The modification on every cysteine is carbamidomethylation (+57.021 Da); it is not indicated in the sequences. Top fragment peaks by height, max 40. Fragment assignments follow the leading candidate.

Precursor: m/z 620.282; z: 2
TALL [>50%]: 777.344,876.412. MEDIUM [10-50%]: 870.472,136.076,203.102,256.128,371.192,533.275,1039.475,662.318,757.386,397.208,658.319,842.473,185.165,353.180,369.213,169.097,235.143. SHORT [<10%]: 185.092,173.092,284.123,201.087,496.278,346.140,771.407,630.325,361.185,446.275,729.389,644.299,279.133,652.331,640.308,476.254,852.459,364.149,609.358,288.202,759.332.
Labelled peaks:
y4 476.254
y5 +G 533.275
y6 +E 662.318
y7 +D 777.344
y8 +V 876.412
y9 +Y 1039.475
b2 +EA 201.087
b3 +Y 364.149
y7-H2O 759.332
b3-H2O 346.140
a2 173.092
internal-GPT 256.128
internal-EGP 284.123
Y immonium 136.076
Proposed peptides:
#1 EAYVDEGPTMK | 99%
PTMs: none; Molecular formula: C53H82N12O20S; Calculated monoisotopic mass: 1238.5489 Da; From protein: Large ribosomal subunit protein uL22 (rplV, A0A6N2SBE6); Species: Schaalia odontolytica; Measured neutral mass: 1238.549 Da; Termini: one end was not made by the enzyme; Order not fixed by the main ion series: E1-A2, P8-K11

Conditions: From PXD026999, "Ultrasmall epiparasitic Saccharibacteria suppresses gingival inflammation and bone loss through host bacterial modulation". Species: Schaalia odontolytica. Cells grown 24 h in BHI; SDS boiling, freeze-thaw and washes to purify cell walls; mutanolysin release of cell wall proteins; FASP trypsin digestion; C18 cleanup; nanoLC-MS/MS on Orbitrap Fusion. Experimental condition: material: cell wall; medium: brain heart infusion (BHI) broth; time: 24 h growth; extract: mutanolysin-released cell wall proteins. Protease for the digest: trypsin. These spectra were measured on Orbitrap Fusion.